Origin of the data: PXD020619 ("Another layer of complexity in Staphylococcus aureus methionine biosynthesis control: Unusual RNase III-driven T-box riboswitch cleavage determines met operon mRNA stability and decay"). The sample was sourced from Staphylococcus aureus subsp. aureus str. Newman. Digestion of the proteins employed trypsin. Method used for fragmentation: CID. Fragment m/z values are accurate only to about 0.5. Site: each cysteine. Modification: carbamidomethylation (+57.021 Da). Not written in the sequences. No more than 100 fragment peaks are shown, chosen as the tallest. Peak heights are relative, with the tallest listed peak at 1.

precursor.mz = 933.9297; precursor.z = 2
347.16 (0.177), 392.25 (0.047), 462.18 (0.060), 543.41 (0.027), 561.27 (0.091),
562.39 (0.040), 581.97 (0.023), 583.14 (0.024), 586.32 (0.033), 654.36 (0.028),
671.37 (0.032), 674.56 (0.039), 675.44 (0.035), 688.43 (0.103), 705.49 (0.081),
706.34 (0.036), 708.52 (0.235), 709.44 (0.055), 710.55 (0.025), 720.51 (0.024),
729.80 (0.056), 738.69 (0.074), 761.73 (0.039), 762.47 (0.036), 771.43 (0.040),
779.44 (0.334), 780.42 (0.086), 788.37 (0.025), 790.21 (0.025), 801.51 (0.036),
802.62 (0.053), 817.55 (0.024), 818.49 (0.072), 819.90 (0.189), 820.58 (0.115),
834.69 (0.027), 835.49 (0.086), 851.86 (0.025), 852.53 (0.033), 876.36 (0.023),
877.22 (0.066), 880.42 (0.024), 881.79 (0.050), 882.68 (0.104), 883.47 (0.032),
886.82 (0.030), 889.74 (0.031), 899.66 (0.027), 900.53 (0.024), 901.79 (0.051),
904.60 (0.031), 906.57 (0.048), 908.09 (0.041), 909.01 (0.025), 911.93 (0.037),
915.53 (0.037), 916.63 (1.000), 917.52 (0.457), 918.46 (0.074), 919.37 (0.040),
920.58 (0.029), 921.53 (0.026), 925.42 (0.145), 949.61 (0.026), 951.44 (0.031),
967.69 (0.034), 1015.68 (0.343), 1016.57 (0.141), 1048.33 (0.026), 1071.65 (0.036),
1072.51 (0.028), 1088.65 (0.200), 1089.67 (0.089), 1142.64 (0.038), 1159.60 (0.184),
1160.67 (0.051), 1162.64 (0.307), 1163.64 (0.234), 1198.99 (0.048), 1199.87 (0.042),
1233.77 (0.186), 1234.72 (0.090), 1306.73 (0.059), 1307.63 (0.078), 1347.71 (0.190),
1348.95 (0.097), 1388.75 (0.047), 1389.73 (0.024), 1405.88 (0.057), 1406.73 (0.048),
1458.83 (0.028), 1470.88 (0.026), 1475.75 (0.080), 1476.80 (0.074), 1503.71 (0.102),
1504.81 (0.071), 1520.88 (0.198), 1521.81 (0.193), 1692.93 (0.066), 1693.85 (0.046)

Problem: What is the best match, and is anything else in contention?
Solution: NNYQNAFVHAFVDGDR [confident, 99%]

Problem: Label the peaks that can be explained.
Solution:
y3 347.16
y4 462.18
y5 561.27
y6 708.52
y7 779.44
y8 916.63
y9 1015.68
y10 1162.64
y11 1233.77
y12 1347.71
y13 1475.75
y14(2+) 819.90
b3 392.25
b6 705.49
b7 852.53
b8 951.44
b9 1088.65
b10 1159.60
b11 1306.73
b12 1405.88
b13 1520.88
b15 1692.93
y5-H2O 543.41
y7-NH3 762.47
y13-NH3 1458.83
b6-NH3 688.43
b7-NH3 835.49
b9-NH3 1071.65
b10-NH3 1142.64
b12-NH3 1388.75
b13-NH3 1503.71
y5 13C 562.39
b6 13C 706.34
y6 13C 709.44
y7 13C 780.42
y8 13C 917.52
y9 13C 1016.57
b9-NH3 13C 1072.51
b9 13C 1089.67
b10 13C 1160.67
y10 13C 1163.64
y11 13C 1234.72
b12-NH3 13C 1389.73
b12 13C 1406.73
y13 13C 1476.80
b13-NH3 13C 1504.81
b13 13C 1521.81
b15 13C 1693.85